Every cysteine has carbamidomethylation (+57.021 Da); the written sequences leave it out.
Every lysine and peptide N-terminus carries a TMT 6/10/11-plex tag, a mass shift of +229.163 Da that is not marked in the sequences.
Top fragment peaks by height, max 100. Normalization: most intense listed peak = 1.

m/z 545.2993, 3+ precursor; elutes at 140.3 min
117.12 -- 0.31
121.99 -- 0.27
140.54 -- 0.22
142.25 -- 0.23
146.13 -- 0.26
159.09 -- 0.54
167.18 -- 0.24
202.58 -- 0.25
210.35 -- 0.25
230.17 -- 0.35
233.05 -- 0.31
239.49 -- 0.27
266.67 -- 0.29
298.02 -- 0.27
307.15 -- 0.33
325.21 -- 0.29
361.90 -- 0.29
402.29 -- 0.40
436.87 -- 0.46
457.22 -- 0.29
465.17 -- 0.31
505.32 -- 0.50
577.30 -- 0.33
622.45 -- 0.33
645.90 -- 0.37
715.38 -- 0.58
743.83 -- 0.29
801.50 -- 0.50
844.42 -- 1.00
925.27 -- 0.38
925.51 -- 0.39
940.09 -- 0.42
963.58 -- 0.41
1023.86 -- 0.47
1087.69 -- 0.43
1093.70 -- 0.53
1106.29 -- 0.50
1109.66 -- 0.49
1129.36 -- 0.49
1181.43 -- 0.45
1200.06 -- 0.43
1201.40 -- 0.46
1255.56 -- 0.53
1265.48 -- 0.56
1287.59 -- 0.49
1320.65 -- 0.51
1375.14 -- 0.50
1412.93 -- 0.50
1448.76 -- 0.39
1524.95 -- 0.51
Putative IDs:
1. DQLEEVWEK	90%
Chemical formula: C68[13C]8H118N14[15N]2O23; Calculated monoisotopic mass: 1632.8765 Da; Matched intensity: 15%; Backbone bonds with an ion: 3 of 8; Precursor neutral mass: 1632.876 Da; Residues the ladder does not order: D1-E4, V6-W7, E8-K9
Fragment matches: 159.09 imm. W | 230.17 tag ion | 505.32 y2 | 715.38 b4 | 844.42 b5

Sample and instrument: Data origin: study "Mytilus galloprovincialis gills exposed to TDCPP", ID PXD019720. The sample was sourced from Mytilus galloprovincialis. Sample conditions: run type: fraction series; material: gills; mixed conditions: control, solvent control (acetone) and TDCPP 10 µg/L at 7 and 28 days; extract: high pH reversed-phase peptide fraction; fraction: fraction 2. Proteolysis was carried out with trypsin. Run on LTQ Orbitrap Elite.